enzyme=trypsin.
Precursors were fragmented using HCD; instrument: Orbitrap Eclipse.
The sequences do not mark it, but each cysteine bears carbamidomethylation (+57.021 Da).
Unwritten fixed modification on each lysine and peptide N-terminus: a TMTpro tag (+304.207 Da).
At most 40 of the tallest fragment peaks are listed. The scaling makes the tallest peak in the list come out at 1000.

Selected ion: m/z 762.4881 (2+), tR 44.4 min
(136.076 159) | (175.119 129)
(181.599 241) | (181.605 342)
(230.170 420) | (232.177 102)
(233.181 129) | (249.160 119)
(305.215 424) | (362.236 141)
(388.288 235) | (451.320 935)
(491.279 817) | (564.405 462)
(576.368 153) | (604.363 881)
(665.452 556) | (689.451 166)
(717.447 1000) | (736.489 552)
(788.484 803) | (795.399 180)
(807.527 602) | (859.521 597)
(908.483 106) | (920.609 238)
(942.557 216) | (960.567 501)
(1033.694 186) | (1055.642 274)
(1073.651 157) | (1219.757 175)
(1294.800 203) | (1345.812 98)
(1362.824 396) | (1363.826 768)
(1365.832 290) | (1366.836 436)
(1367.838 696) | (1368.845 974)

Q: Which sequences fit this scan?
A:
- GELLAATLK (prob. 0.99)

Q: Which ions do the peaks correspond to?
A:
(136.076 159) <?> | (175.119 129) <?>
(181.599 241) <?> | (181.605 342) <?>
(230.170 420) <?> | (232.177 102) <?>
(233.181 129) <?> | (249.160 119) <?>
(305.215 424) <cleaved tag> | (362.236 141) <b1>
(388.288 235) <?> | (451.320 935) <y1>
(491.279 817) <b2> | (564.405 462) <y2>
(576.368 153) <a3> | (604.363 881) <b3>
(665.452 556) <y3> | (689.451 166) <a4>
(717.447 1000) <b4> | (736.489 552) <y4>
(788.484 803) <b5> | (795.399 180) <?>
(807.527 602) <y5> | (859.521 597) <b6>
(908.483 106) <?> | (920.609 238) <y6>
(942.557 216) <b7-H2O> | (960.567 501) <b7>
(1033.694 186) <y7> | (1055.642 274) <b8-H2O>
(1073.651 157) <b8> | (1219.757 175) <?>
(1294.800 203) <?> | (1345.812 98) <?>
(1362.824 396) <?> | (1363.826 768) <?>
(1365.832 290) <?> | (1366.836 436) <?>
(1367.838 696) <?> | (1368.845 974) <?>

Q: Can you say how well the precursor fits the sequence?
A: Using the theoretical m/z of 762.4863, one obtains an error of +2.4 ppm.

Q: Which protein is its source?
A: KICSTOR complex protein kaptin (Kptn, Q8VCX6), residues 38 to 46.

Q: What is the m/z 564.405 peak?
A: Ion y2 is the peak at m/z 564.405: the last 2 residues (LK), charge 1+.

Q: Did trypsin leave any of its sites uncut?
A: Missed cleavages: none.